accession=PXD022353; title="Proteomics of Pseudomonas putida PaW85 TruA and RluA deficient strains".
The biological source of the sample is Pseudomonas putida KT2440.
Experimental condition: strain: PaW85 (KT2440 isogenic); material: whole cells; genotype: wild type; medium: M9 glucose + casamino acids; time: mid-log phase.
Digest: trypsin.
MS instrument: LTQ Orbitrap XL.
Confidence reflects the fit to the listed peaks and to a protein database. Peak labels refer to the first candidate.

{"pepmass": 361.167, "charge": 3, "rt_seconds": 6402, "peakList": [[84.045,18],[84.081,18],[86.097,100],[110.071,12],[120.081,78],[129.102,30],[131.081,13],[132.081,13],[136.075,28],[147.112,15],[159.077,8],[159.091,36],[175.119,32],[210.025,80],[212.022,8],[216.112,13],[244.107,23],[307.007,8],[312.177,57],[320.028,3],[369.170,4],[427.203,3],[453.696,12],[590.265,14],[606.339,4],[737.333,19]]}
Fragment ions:
175.119 → y_1 +R
312.177 → y_2 +H
427.203 → y_3 +D
590.265 → y_4 +Y
737.333 → y_5 +F
369.170 → y_5^2
159.077 → b_2 +TG
453.696 → y_6-17^2
131.081 → a_2
216.112 → internal GW-28
244.107 → internal GW
110.071 → H immonium
120.081 → F immonium
136.075 → Y immonium
159.091 → W immonium
Likeliest peptide: TGWFYDHR
Conf.: almost certain, 99%
Molecular formula: C51H64N14O13 | Intensity explained: 54% | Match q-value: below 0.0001 | Protein match: Ribosomal RNA large subunit methyltransferase I (rlmI, Q88CQ3) | Species: Pseudomonas putida | Neutral mass: 1080.479 Da | Order taken from the database: T1-G2